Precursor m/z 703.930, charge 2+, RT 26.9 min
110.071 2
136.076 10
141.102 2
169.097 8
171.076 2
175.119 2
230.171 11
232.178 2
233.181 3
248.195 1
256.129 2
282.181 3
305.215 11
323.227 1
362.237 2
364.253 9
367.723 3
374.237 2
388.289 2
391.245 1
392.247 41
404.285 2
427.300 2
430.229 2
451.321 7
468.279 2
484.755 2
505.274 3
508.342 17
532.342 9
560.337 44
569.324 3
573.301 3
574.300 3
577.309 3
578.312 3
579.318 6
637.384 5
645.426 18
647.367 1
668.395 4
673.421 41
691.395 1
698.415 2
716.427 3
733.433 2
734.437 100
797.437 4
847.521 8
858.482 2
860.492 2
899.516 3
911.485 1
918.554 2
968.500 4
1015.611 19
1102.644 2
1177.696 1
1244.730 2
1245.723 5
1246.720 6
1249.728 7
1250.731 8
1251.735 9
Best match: (tmtpro)-SPAIPEGK(tmtpro)
Confidence: confident
Calculated monoisotopic mass: 1405.8426 Da
Intensity explained: 72%
Backbone bonds with an ion: 7 of 7
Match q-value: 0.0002
Protein match: Brefeldin A-inhibited guanine nucleotide-exchange protein 3 (ARFGEF3, Q5TH69)
Location: 538-545
Order not shown by the fragments: none
Assignments:
110.071 2 none
136.076 10 none
141.102 2 internal-PA-CO
169.097 8 internal-PA
171.076 2 none
175.119 2 none
230.171 11 none
232.178 2 none
233.181 3 none
248.195 1 none
256.129 2 none
282.181 3 internal-PAI
305.215 11 cleaved tag
323.227 1 none
362.237 2 none
364.253 9 a1+
367.723 3 y4++
374.237 2 none
388.289 2 none
391.245 1 none
392.247 41 b1+
404.285 2 none
427.300 2 none
430.229 2 none
451.321 7 y1+
468.279 2 none
484.755 2 none
505.274 3 none
508.342 17 y2+
532.342 9 a3+
560.337 44 b3+
569.324 3 none
573.301 3 none
574.300 3 none
577.309 3 none
578.312 3 none
579.318 6 none
637.384 5 y3+
645.426 18 a4+
647.367 1 none
668.395 4 none
673.421 41 b4+
691.395 1 none
698.415 2 none
716.427 3 y4-H2O+
733.433 2 none
734.437 100 y4+
797.437 4 none
847.521 8 y5+
858.482 2 none
860.492 2 none
899.516 3 b6+
911.485 1 none
918.554 2 y6+
968.500 4 none
1015.611 19 y7+
1102.644 2 none
1177.696 1 none
1244.730 2 none
1245.723 5 none
1246.720 6 none
1249.728 7 none
1250.731 8 none
1251.735 9 none

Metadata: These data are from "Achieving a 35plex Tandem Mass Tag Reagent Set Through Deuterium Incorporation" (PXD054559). The sample comes from Homo sapiens. Protein digestion was performed with trypsin. Acquired with HCD fragmentation.